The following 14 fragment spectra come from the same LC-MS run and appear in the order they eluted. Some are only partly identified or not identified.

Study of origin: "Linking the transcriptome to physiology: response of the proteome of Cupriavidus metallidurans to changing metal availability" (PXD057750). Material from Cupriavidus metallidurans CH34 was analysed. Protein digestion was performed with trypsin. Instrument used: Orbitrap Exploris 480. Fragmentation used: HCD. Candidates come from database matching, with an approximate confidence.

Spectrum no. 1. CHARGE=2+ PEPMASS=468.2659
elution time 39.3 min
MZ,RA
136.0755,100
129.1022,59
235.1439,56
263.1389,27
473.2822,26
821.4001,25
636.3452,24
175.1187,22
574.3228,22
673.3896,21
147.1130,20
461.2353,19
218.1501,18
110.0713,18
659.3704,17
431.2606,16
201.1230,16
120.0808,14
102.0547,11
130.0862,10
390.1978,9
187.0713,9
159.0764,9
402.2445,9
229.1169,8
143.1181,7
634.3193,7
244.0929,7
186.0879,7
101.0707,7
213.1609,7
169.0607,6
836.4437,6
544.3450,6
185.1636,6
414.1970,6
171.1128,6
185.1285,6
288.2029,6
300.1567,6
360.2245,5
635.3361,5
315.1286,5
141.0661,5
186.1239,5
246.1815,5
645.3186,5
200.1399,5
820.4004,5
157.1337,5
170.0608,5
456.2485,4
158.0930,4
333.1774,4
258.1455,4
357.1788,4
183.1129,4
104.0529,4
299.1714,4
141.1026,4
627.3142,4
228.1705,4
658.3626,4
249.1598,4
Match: VYVLAGDAK, high
Ion assignments: {"129.1022": "y1-H2O", "130.0862": "y1-NH3", "136.0755": "Imm-Y", "147.1130": "y1", "157.1337": "int LA-CO", "159.0764": "int DA-CO", "185.1285": "int LA", "185.1636": "int VL-CO", "187.0713": "int DA", "200.1399": "y2-H2O", "201.1230": "y2-NH3", "213.1609": "int VL", "218.1501": "y2", "235.1439": "a2", "244.0929": "int AGD", "263.1389": "b2", "315.1286": "int AGDA", "333.1774": "y3", "357.1788": "int LAGD", "390.1978": "y4", "461.2353": "y5", "574.3228": "y6", "673.3896": "y7"}

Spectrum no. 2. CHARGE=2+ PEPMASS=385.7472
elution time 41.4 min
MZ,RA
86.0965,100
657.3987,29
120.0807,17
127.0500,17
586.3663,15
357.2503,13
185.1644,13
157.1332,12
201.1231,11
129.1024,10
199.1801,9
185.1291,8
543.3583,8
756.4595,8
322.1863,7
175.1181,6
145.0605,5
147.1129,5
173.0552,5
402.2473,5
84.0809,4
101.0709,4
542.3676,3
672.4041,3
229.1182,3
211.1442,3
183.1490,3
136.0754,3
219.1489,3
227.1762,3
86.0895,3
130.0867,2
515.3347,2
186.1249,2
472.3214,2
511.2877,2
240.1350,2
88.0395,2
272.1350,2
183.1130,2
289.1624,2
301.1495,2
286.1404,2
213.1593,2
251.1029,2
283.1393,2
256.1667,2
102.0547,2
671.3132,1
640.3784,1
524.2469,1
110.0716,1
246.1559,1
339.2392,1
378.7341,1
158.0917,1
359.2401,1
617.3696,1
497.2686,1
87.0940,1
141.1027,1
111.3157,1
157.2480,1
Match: IAAILNR, high
Ion assignments: {"86.0965": "Imm-L/I", "157.1332": "a2", "158.0917": "y1-NH3", "175.1181": "y1", "185.1291": "b2", "199.1801": "int IL-CO", "227.1762": "int IL", "256.1667": "b3", "272.1350": "y2-NH3", "289.1624": "y2", "402.2473": "y3", "515.3347": "y4", "586.3663": "y5", "640.3784": "y6-NH3", "657.3987": "y6"}

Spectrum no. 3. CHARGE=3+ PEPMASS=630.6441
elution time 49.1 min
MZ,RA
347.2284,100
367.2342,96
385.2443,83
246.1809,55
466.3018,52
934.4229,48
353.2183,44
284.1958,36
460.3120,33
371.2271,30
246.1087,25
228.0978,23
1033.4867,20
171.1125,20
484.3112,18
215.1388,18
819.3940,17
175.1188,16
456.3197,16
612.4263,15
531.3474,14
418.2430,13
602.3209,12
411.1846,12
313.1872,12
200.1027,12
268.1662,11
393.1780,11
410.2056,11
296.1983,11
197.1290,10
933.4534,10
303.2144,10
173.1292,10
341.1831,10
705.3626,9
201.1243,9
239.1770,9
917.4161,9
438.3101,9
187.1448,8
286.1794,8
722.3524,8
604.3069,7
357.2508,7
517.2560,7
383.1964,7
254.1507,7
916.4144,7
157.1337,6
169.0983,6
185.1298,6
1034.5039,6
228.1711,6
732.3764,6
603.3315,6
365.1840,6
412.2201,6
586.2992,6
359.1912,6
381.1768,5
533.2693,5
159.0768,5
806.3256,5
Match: unassigned

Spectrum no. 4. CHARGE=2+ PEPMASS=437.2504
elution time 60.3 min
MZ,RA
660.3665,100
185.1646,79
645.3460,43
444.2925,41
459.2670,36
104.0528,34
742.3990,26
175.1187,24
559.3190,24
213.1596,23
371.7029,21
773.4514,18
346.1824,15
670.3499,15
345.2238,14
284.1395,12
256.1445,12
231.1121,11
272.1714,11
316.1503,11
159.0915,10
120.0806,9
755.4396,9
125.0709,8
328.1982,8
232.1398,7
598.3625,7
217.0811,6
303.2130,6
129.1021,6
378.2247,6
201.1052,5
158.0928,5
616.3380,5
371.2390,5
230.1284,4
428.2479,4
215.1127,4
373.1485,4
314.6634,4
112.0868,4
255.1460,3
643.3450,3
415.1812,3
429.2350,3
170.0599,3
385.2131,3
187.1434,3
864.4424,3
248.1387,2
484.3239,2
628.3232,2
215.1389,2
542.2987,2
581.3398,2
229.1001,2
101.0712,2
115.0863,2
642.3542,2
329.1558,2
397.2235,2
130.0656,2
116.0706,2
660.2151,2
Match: QFNLVPR, high
Ion assignments: {"101.0712": "a1", "112.0868": "Imm-R-NH3", "120.0806": "Imm-F", "158.0928": "y1-NH3", "175.1187": "y1", "248.1387": "a2", "255.1460": "y2-NH3", "272.1714": "y2", "371.2390": "y3", "373.1485": "b3-NH3", "428.2479": "precursor-H2O++", "484.3239": "y4", "581.3398": "y5-NH3", "598.3625": "y5"}
Further peaks fit a co-eluting peptide: VLTDVLGR [z=2] - b2 213.1596, y2 232.1398, y3 345.2238, b4 429.2350, y4 444.2925, y5 559.3190, y6 660.3665, y7 773.4514

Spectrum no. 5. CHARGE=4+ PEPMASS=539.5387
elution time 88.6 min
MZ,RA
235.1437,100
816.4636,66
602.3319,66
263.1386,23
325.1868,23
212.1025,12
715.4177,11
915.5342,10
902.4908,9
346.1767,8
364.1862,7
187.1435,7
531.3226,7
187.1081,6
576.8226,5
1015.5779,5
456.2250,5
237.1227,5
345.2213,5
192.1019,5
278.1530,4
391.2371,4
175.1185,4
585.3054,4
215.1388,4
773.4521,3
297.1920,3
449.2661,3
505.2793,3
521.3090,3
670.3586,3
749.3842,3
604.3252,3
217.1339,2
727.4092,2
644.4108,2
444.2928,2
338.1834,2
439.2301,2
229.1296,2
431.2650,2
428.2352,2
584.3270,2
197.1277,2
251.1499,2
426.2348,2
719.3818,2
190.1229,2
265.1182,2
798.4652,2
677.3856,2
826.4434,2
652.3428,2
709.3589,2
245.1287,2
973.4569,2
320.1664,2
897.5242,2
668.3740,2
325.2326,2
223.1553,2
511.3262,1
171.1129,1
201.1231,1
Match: unknown
Seems to contain ions of: YTSIHIEELSVVAR [z=3] - y1 175.1185, b2 265.1182, y4 444.2928, y5 531.3226, y6 644.4108, y7 773.4521, y8 902.4908, b8 973.4569, y9 1015.5779

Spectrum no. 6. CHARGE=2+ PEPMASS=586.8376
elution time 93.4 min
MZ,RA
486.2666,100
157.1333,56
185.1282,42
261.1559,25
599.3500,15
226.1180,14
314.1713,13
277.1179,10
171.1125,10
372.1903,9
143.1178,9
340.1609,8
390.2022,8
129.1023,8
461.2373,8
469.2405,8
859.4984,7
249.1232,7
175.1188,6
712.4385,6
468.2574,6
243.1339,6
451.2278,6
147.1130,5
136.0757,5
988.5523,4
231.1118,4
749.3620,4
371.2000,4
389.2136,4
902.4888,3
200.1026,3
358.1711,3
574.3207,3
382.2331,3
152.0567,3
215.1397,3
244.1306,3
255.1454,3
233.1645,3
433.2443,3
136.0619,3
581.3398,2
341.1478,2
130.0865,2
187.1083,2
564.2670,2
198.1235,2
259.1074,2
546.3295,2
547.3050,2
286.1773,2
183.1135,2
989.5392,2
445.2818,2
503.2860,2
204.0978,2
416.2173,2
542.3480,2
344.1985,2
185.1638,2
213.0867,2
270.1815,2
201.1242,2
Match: unassigned

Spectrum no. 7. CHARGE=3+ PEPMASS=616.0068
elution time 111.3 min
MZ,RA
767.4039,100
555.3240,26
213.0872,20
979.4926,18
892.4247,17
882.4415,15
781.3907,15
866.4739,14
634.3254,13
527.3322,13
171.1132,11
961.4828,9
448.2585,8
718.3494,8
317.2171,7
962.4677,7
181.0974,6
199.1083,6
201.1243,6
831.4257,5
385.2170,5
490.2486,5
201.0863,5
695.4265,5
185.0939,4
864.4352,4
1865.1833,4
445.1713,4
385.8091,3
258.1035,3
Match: unknown
Seems to contain ions of: RVEGLPDVPTFGEMGLK [z=3] - y3 317.2171, b3 385.2170, y4 448.2585, b5 555.3240, y6 634.3254, b7 767.4039, y7 781.3907, b8 866.4739, y8 882.4415, y9 979.4926

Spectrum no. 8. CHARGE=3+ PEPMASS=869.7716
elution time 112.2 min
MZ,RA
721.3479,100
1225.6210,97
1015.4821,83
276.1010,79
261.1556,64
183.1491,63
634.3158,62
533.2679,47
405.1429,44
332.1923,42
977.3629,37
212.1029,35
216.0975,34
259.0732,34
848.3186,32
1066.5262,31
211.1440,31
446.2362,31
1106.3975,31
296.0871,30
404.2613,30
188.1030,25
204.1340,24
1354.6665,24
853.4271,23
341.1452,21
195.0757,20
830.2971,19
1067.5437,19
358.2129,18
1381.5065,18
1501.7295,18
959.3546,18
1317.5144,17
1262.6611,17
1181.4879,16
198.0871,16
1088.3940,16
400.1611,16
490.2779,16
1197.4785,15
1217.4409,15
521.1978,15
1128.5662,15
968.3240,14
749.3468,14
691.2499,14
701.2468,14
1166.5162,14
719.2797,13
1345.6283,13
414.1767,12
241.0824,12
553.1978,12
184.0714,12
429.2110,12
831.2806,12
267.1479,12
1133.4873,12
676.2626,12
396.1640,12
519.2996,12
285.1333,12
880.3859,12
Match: ALTDGKGPDVIYDPVGGVYAEPAFR, low
Ion assignments: {"490.2779": "y4", "853.4271": "y7", "1066.5262": "y10", "1262.6611": "y12"}
Further peaks fit a co-eluting peptide: M[Oxidation]QEEGDFDHFEPIFFSTSNAGGK [z=3] - y2 204.1340, y3 261.1556, b2 276.1010, y4 332.1923, b3 405.1429, y5 446.2362, y6 533.2679, y7 634.3158, y8 721.3479, b8 968.3240, y10 1015.4821, y11 1128.5662, y12 1225.6210, y13 1354.6665, b11 1381.5065, y14 1501.7295

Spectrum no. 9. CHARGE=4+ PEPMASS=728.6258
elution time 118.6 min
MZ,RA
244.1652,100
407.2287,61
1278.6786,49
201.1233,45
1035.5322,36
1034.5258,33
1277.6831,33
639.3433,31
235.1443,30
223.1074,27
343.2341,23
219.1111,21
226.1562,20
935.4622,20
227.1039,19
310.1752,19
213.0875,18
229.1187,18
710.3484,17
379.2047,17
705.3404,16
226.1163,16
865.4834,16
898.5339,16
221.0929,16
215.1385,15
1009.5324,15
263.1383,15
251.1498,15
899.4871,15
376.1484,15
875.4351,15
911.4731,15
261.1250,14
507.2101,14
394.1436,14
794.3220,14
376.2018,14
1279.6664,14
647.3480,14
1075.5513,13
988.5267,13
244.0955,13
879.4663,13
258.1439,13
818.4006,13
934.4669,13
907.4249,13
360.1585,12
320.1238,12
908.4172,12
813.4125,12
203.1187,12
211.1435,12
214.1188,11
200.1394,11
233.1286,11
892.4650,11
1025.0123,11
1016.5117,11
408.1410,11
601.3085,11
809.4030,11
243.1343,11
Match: KVEWAHLPEVDDAFAKSLGIADGSVEK, moderate
Ion assignments: {"211.1435": "b2-NH3", "258.1439": "y2-H2O", "376.2018": "b6++", "705.3404": "y7", "710.3484": "b12++", "875.4351": "y9", "879.4663": "b25+++", "911.4731": "y18++", "988.5267": "y10", "1075.5513": "y11"}

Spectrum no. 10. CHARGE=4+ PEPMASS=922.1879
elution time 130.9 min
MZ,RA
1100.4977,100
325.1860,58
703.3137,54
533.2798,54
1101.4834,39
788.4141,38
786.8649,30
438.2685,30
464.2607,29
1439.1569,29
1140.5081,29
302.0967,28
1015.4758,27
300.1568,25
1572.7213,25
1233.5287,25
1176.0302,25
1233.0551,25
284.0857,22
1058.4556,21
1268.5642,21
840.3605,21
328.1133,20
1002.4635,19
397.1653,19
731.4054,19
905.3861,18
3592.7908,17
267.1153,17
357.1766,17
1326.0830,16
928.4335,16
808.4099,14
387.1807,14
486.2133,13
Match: EGDLAPQVLIDAGFQESDLDGTWKPYHPVGC[Carbamidomethyl]DR, low
Ion assignments: {"284.0857": "b3-H2O", "302.0967": "b3", "325.1860": "int PQV", "357.1766": "int GDLA", "397.1653": "b4-H2O", "438.2685": "int PQVL", "486.2133": "b5", "703.3137": "y6", "786.8649": "y13++", "840.3605": "y7", "1100.4977": "y9", "1572.7213": "y13"}

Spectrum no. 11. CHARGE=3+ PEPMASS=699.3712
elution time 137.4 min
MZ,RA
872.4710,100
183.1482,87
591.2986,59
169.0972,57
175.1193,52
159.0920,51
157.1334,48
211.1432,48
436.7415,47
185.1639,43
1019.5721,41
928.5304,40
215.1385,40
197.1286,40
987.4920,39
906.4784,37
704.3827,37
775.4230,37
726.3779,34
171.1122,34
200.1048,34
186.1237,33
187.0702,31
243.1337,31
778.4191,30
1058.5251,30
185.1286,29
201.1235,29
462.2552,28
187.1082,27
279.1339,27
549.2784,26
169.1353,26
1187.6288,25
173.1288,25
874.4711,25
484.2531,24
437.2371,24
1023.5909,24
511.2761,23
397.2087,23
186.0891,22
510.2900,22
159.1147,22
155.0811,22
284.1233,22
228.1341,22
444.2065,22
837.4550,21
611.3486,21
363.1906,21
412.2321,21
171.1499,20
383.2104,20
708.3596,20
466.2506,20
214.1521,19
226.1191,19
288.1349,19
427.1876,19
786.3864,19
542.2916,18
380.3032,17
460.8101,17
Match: AGAPVWTLELADPAIEVTDK, high
Ion assignments: {"159.0920": "Imm-W", "200.1048": "b3", "226.1191": "int GAP", "284.1233": "int ADP", "363.1906": "y3", "383.2104": "int PVW", "397.2087": "int LADP", "436.7415": "y8++", "462.2552": "y4", "484.2531": "int PVWT", "510.2900": "int PAIEV", "591.2986": "y5", "704.3827": "y6", "726.3779": "int PVWTLE", "775.4230": "y7", "778.4191": "b8-H2O", "872.4710": "y8", "987.4920": "y9", "1058.5251": "y10"}

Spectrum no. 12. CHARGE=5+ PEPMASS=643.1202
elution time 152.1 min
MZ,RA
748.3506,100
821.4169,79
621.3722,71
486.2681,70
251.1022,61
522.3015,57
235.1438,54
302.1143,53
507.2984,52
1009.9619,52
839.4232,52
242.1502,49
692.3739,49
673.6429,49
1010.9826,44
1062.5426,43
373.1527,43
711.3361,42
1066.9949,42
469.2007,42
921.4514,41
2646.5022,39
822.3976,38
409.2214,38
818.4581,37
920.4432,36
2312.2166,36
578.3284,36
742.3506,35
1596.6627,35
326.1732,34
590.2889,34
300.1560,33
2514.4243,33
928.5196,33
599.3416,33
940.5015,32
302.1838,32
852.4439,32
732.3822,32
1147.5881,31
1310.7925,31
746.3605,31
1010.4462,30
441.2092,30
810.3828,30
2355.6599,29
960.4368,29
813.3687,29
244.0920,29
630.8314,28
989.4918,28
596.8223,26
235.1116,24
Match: unidentified

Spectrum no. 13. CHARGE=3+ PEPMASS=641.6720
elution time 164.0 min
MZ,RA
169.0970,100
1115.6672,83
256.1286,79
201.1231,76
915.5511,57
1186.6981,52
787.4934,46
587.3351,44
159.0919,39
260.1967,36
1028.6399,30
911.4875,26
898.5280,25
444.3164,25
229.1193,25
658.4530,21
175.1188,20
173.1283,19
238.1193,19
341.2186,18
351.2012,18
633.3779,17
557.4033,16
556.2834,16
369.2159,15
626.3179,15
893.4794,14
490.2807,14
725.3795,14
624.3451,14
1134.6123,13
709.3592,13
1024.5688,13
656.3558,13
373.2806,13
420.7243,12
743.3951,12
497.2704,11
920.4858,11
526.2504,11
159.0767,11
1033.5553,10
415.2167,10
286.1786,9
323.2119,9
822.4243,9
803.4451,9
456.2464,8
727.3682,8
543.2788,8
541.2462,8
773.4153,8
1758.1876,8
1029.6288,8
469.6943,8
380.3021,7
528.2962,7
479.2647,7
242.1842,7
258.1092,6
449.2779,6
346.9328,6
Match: DILYFHTLFWPAMLR, very high
Ion assignments: {"159.0919": "Imm-W", "175.1188": "y1", "201.1231": "a2", "229.1193": "b2", "490.2807": "y4", "587.3351": "y5", "773.4153": "y6", "920.4858": "y7", "1033.5553": "y8", "1134.6123": "y9"}

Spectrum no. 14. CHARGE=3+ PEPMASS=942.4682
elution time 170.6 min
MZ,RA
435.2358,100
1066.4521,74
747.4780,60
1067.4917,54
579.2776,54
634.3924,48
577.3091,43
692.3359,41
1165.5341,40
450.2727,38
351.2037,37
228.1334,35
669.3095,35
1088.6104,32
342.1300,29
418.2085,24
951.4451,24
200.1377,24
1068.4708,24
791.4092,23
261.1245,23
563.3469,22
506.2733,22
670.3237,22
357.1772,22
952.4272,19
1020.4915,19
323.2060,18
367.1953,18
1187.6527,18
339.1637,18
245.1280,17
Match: no reliable match